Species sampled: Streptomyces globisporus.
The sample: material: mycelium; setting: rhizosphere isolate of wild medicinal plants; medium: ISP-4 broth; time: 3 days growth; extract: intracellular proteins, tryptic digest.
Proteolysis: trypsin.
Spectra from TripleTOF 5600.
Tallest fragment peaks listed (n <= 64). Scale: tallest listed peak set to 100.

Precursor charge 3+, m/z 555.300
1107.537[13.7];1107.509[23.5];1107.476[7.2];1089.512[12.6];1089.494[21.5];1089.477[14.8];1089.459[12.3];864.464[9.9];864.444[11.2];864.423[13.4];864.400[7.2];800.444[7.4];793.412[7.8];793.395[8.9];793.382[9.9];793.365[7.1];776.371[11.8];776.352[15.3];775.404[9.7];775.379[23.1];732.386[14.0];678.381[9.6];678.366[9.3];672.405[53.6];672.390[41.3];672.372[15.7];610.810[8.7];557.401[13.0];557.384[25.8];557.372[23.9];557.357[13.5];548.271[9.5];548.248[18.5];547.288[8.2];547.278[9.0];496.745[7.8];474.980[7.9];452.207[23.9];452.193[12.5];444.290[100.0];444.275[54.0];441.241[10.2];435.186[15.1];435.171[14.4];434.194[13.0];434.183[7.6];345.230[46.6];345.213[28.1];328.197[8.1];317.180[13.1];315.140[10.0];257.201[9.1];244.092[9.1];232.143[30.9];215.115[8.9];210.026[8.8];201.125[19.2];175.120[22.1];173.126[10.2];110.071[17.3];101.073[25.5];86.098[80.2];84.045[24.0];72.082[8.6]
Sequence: QWHIIDAQDIVLGR
Certainty: firm, 99%
PTMs: none | Molecular formula: C75H118N22O21 | Explained intensity: 54% | Bonds covered: 11 of 13 | From protein: Large ribosomal subunit protein uL13 (rplM, A0A927GN66) | Location: 14-27 | Organism: Streptomyces globisporus | Measured neutral mass: 1662.878 Da
Identified fragments: 72.082 (V immonium); 84.045 (Q-17 immonium); 86.098 (L/I immonium); 110.071 (H immonium); 175.120 (y1); 215.115 (y2-17); 232.143 (y2); 244.092 (internal QD); 315.140 (b2); 328.197 (y3-17); 345.230 (y3); 434.194 (b3-18); 435.171 (b3-17); 444.290 (y4); 452.207 (b3); 496.745 (b8^2); 547.278 (b4-18); 548.271 (b4-17); 557.372 (y5); 610.810 (b10^2); 672.405 (y6); 678.366 (b5); 775.379 (b6-18); 776.371 (b6-17); 793.395 (b6); 864.444 (b7); 1089.512 (b9-18); 1107.509 (b9)